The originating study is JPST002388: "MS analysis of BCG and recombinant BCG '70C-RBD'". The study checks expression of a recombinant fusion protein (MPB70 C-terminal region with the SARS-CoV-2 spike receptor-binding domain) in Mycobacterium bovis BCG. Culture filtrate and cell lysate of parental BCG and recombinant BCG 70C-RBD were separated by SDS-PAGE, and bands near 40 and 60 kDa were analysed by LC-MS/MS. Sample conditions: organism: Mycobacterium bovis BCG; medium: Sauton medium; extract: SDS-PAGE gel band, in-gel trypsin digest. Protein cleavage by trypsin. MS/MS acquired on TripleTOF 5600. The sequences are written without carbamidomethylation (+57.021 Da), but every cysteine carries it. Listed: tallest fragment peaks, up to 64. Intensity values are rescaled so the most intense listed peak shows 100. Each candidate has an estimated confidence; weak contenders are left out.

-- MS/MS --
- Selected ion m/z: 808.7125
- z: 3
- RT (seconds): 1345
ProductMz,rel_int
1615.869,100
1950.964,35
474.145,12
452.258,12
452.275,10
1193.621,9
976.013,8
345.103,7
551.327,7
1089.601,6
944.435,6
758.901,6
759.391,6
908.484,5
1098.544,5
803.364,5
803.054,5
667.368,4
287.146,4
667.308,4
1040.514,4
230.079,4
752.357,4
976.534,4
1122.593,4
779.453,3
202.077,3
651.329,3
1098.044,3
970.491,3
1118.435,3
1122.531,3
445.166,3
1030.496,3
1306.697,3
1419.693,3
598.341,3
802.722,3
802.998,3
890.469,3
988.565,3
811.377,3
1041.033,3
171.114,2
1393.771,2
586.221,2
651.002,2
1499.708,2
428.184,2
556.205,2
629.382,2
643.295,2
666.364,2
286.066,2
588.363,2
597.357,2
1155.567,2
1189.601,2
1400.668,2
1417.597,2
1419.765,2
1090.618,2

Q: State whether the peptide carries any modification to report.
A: Yes: oxidation on M8.

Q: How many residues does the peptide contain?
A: Length: 22 residues.

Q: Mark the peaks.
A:
- 1950.964: y18
- 474.145: b4
- 452.258: y4
- 1193.621: y11
- 976.013: y18++
- 345.103: b3
- 551.327: y5
- 908.484: y8
- 1098.544: y20++ 13C
- 803.054: prec-H2O+++ 13C
- 1040.514: y19++
- 230.079: b2
- 1122.593: y10
- 779.453: y7
- 1098.044: y20++
- 1118.435: b10
- 1306.697: y12
- 802.722: prec-H2O+++
- 890.469: y8-H2O
- 666.364: y6
- 1417.597: b13

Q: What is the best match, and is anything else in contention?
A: NDDEPAEM[Oxidation]LSIADVEIDVPAHK
ID confidence: 99%

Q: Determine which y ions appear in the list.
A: y4, y5, y6, y7, y8, y10, y11, y12, y18, y19 and y20.